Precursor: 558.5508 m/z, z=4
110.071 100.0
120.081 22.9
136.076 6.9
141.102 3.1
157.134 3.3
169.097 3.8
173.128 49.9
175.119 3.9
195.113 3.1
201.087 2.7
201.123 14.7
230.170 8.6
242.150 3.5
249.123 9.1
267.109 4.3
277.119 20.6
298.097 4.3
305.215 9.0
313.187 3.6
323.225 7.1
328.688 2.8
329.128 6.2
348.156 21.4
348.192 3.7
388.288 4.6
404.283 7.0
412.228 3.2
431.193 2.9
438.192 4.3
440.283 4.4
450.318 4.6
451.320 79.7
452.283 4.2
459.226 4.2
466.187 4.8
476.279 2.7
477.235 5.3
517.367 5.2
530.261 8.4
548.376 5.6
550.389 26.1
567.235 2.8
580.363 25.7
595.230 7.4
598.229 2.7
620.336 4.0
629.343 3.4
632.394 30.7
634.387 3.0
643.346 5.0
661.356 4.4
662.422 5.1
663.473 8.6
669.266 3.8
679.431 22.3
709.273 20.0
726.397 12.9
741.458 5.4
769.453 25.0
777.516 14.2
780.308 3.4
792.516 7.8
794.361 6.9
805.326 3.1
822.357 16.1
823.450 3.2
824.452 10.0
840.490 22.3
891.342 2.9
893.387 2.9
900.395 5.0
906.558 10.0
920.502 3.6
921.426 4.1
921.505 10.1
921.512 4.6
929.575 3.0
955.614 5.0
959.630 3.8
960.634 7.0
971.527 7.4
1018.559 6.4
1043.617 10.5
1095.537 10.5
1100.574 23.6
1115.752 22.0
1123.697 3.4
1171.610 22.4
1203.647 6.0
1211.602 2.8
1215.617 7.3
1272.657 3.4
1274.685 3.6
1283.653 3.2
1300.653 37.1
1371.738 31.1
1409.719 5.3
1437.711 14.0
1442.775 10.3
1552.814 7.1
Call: TVFEALQAPAC(cam)HENLVK(tmtpro)
ID confidence: 99%
Mods: carbamidomethylation on C11 and a TMTpro tag on K17
Calculated monoisotopic mass: 2230.1741 Da
Mass error: +0.0 ppm
Protein: AP-2 complex subunit alpha-2 (Ap2a2, P18484)
Organism: Rattus norvegicus
Order taken from the database: T1-V2, A5-L6
Peaks accounted for: 110.071 (imm H); 120.081 (imm F); 173.128 (a2); 201.123 (b2); 305.215 (tag ion); 313.187 (internal ALQ); 329.128 (internal PAC(cam)); 348.156 (internal FEA); 348.192 (b3); 451.320 (y1); 459.226 (b4-18); 466.187 (internal PAC(cam)H); 477.235 (b4); 530.261 (b5-18); 550.389 (y2); 595.230 (internal PAC(cam)HE); 643.346 (b6-18); 661.356 (b6); 663.473 (y3); 709.273 (internal PAC(cam)HEN); 777.516 (y4); 906.558 (y5); 1043.617 (y6); 1203.647 (y7); 1274.685 (y8); 1371.738 (y9); 1442.775 (y10); 1552.814 (y11-18)

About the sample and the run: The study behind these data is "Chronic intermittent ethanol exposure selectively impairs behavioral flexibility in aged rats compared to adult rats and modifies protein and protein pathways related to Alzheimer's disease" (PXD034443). Sample source (organism): Rattus norvegicus. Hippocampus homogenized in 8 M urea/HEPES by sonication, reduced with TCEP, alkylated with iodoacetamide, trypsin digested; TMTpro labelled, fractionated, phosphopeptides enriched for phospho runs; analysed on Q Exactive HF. Experimental condition: material: hippocampus; time: young adult (8 weeks old at start); tmt mix: ethanol gavage and water gavage rats; fraction: 22. The proteins underwent trypsin digestion. MS instrument: Q Exactive HF.